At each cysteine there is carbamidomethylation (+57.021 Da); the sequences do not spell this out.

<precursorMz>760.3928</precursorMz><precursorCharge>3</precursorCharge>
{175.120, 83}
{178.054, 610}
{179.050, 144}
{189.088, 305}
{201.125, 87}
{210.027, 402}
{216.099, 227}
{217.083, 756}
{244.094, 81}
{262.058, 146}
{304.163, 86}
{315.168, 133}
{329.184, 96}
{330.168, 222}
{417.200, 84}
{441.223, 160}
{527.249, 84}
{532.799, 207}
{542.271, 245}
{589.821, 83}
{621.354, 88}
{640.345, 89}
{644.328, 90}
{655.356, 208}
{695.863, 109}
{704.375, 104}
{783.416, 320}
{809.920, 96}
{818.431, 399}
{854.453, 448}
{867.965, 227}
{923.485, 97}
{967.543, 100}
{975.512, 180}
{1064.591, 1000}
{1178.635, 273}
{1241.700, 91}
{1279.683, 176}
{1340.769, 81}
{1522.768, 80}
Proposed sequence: SELSQVLDQTNPLAQLTHER [firm]
PTMs: none | Chemical formula: C96H159N29O35 | Calculated mass: 2278.1553 Da | Precursor error: +0.5 ppm | Explained intensity: 82% | Cleavages seen: 18 of 19 | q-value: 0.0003 | Protein's organism: Kuenenia stuttgartiensis | Order not fixed by the main ion series: S1-E2
Annotation: 175.12 = y(1), 189.09 = a(2), 201.13 = LS internal, 216.10 = SQ internal, 217.08 = b(2), 244.09 = DQ internal, 304.16 = y(2), 315.17 = SQV internal, 329.18 = LSQ internal, 330.17 = b(3), 417.20 = b(4), 441.22 = y(3), 527.25 = b(5)-H2O, 532.80 = y(9)^2, 542.27 = y(4), 589.82 = y(10)^2, 640.35 = y(11)^2, 644.33 = b(6), 655.36 = y(5), 695.86 = y(12)-NH3^2, 704.38 = y(12)^2, 783.42 = y(6), 809.92 = y(14)-NH3^2, 818.43 = y(14)^2, 854.45 = y(7), 867.97 = y(15)^2, 923.49 = y(16)-NH3^2, 967.54 = y(8), 975.51 = y(17)^2, 1064.59 = y(9), 1178.64 = y(10), 1279.68 = y(11), 1522.77 = y(13)

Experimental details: Species sampled: Candidatus Kuenenia stuttgartensis. Recorded for this sample: run type: fraction series; strain: CSTR1; material: cell extract; extract: size exclusion fraction F3 (0.5 mL); fraction: F3. The digesting enzyme was trypsin. MS/MS on Orbitrap Fusion, fragmentation by HCD.